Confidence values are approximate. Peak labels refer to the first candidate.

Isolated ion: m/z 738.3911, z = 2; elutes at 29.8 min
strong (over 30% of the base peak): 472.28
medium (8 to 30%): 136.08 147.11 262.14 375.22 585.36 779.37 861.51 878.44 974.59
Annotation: 147.11 [y1], 262.14 [y2], 375.22 [y3], 472.28 [y4], 585.36 [y5], 861.51 [y7], 974.59 [y8], 136.08 [imm Y]
Possible peptides:
1. DGQSNLLYLPLDK - firm
Modifications: none
Molecular formula: C66H106N16O22
Calculated mass: 1474.7668 Da
Precursor error: +0.6 ppm
Share of listed intensity explained: 88%
Backbone bonds with an ion: 7 of 12
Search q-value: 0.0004
Order not fixed by the main ion series: D1-N5, L7-Y8

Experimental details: Cleaved with trypsin. Mass spectrometer: Orbitrap Astral.